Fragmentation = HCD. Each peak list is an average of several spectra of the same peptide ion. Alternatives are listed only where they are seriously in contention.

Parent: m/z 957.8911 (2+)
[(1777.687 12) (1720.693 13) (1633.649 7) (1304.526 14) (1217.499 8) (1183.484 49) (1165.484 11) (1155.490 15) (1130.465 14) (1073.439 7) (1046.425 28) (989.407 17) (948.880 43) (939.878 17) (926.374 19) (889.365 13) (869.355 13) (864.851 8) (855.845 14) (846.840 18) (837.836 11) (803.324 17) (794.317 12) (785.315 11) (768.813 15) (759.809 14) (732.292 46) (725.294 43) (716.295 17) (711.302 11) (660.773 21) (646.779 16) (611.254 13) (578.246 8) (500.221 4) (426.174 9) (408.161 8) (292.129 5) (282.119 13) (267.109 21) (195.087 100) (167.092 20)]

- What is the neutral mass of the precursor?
  With 1.00728 as the proton mass, (m/z − 1.00728) × 2 = 1913.768 Da.

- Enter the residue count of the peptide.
  The peptide has 19 residues.

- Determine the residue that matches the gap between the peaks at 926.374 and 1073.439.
  The spacing of 147.065 matches phenylalanine (F), whose residue mass is 147.068.

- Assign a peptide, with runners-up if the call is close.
  HGSGSGQSSGFGHHESSSW 99%

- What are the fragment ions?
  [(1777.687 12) [?] (1720.693 13) [y17] (1633.649 7) [y16] (1304.526 14) [y12] (1217.499 8) [y11] (1183.484 49) [b13] (1165.484 11) [b13-H2O] (1155.490 15) [a13] (1130.465 14) [y10] (1073.439 7) [y9] (1046.425 28) [b12] (989.407 17) [b11] (948.880 43) [precursor-H2O++] (939.878 17) [?] (926.374 19) [y8] (889.365 13) [y18++] (869.355 13) [y7] (864.851 8) [?] (855.845 14) [b18++] (846.840 18) [b18-H2O++] (837.836 11) [?] (803.324 17) [b17-H2O++] (794.317 12) [?] (785.315 11) [b9] (768.813 15) [b16++] (759.809 14) [b16-H2O++] (732.292 46) [y6] (725.294 43) [b15++] (716.295 17) [b15-H2O++] (711.302 11) [?] (660.773 21) [b14++] (646.779 16) [?] (611.254 13) [b7] (578.246 8) [?] (500.221 4) [?] (426.174 9) [b5] (408.161 8) [b5-H2O] (292.129 5) [y2] (282.119 13) [b3] (267.109 21) [internal-HE] (195.087 100) [b2] (167.092 20) [a2]]

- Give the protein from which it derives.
  Hornerin (HRNR, Q86YZ3), residues 1391 to 1409.

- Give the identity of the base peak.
  The ion b2 accounts for m/z 195.087: the first 2 residues (HG), charge 1+.

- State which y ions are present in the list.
  y2, y6, y7, y8, y9, y10, y11, y12, y16, y17 and y18.